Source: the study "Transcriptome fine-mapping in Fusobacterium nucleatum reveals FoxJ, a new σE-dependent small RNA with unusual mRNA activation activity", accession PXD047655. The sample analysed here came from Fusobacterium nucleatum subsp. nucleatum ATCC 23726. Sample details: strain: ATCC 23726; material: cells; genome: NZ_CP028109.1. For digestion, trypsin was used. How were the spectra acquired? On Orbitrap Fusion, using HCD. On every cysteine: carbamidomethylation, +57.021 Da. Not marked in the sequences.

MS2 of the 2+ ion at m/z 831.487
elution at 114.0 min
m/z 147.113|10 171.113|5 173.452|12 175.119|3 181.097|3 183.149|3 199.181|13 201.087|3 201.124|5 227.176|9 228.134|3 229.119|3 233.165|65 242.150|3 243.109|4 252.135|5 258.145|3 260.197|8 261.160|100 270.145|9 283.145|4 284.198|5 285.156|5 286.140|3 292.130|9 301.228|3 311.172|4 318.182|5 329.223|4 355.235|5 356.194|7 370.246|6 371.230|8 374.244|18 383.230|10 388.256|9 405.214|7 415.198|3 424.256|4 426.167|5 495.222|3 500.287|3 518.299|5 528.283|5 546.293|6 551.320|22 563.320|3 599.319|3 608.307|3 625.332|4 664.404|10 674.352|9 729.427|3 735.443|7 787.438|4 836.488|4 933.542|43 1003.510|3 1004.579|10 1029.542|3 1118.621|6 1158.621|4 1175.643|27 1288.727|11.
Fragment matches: 147.113: y1, 260.197: y2, 388.256: y3, 551.320: y4, 664.404: y5, 735.443: y6, 836.488: y7, 933.542: y8, 1004.579: y9, 1118.621: y10, 1175.643: y11, 1288.727: y12, 261.160: b2, 374.244: b3, 729.427: b7, 370.246: y3-H2O, 371.230: y3-NH3, 1158.621: y11-NH3, 233.165: a2, 171.113: int LG, 199.181: int IL-CO, 227.176: int IL, 242.150: int QL, 243.109: int GNA, 252.135: int APT-H2O, 270.145: int APT, 284.198: int ILG, 285.156: int LGN, 292.130: int YQ, 356.194: int LGNA, 383.230: int PTAL, 405.214: int LYQ, 518.299: int LYQL, 546.293: int PTALY, 674.352: int PTALYQ
Proposed peptide: IFILGNAPTALYQLK (50%); alternatively IFIIGNAPTALYQLK (50%)
The sequence fits with Ile and with Leu.
Neutral mass: 1660.959 Da